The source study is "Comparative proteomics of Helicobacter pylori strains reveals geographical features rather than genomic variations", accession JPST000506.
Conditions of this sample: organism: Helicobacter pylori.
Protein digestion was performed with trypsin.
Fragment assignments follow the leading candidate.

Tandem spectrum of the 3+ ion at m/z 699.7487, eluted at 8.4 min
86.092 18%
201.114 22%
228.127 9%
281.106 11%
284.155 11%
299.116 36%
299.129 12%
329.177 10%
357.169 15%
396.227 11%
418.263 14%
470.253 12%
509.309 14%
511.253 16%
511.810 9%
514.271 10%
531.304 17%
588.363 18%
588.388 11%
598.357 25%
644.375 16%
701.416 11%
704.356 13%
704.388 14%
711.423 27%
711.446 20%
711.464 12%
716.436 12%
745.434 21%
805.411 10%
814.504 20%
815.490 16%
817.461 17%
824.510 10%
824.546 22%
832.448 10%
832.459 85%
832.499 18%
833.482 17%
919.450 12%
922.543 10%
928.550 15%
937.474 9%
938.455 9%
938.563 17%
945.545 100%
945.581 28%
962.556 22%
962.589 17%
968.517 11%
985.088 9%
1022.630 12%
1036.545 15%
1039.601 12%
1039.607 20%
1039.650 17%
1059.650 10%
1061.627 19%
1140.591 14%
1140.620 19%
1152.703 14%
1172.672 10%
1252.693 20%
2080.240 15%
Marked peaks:
- y4, 531.30
- y5, 644.38
- y6, 745.43
- y7, 832.46
- y8, 945.55
- y16 2+, 928.55
- y17 2+, 985.09
- b5, 598.36
- b6, 711.45
- b7, 824.51
- b8, 938.56
- b9, 1039.61
- b10, 1152.70
- y4-NH3, 514.27
- b9-NH3 2+, 511.81
- b15-NH3 2+, 832.50
- internal-LNT, 329.18
Best hit: KLNEIILNTILSTLNNRK [near certain, 99%]
Mass error: -3.6 ppm; Share of listed intensity explained: 37%; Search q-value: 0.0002; Protein match: Ferrochelatase (hemH, A0A4Y4SKQ3); Observed mass: 2096.224 Da